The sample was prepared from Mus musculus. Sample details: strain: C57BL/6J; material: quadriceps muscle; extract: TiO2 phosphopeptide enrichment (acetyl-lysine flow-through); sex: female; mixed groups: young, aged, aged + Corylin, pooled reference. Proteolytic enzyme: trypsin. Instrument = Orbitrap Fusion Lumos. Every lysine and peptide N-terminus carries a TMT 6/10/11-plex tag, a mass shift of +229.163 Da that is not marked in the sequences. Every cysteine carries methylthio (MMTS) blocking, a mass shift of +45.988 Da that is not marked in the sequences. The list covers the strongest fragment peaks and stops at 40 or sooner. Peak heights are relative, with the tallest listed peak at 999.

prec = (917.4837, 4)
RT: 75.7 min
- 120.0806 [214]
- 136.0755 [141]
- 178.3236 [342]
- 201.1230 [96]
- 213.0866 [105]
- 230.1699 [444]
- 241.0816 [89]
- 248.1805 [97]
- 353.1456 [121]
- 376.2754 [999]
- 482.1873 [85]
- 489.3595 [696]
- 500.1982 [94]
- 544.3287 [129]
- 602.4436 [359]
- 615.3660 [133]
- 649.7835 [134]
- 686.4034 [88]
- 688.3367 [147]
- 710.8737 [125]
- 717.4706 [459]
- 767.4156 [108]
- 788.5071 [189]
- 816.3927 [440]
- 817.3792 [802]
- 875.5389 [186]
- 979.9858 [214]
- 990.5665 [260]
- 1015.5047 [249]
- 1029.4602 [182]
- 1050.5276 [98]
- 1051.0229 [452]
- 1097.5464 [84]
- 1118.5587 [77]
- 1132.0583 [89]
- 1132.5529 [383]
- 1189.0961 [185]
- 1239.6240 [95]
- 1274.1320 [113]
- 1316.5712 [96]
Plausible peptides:
1. EEQ[Deamidated]AEPDGTEVADKAAYLTSLNSADLLK (prob. 0.95)
Mods: deamidation on Q3; Matched intensity: 74%; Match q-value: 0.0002; Protein match: Myosin-4 (Myh4, Q5SX39); Protein positions: 373-400; Neutral mass: 3665.906 Da
Peak assignments:
136.0755,imm(Y)
201.1230,int SL
213.0866,int PD
230.1699,cleaved tag
376.2754,y1
489.3595,y2
500.1982,int PDGTE
544.3287,int ADK
602.4436,y3
615.3660,int ADKA
688.3367,b4
717.4706,y4
788.5071,y5
817.3792,b5
875.5389,y6
979.9858,b14++
1015.5047,b15++
1029.4602,b7
1051.0229,b16++
1132.5529,b17++
1189.0961,b18++
1239.6240,b19++
1274.1320,b20-H2O++
1316.5712,b10